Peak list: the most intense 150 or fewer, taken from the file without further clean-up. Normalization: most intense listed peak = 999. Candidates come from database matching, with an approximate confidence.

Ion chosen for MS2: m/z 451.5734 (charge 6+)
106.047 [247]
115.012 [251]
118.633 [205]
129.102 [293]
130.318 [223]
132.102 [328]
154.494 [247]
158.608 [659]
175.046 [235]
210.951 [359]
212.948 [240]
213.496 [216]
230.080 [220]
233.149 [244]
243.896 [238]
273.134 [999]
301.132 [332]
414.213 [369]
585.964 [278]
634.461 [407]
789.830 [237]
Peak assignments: b2 +HY 301.132, b7(2+) 414.213, y1-H2O 129.102, a2 273.134
Peptide: HYAIENVPADADIVVTHASLEGRVK
How sure: possible

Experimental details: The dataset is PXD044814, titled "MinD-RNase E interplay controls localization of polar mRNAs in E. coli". Sample from Escherichia coli. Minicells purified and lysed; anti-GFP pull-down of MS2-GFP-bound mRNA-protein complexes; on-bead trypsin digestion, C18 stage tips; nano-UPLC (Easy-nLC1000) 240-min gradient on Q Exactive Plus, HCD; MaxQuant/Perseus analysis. Conditions of this sample: strain: chi1488 (minicell-producing); material: minicells (cell poles); extract: anti-GFP pull-down of MS2-GFP-bound RNA, on-bead tryptic digest. Digestion was done with trypsin. For these measurements the instrument was Q Exactive Plus. The peak lists were processed by MaxQuant, which moves fragments of known charge to their 1+ m/z.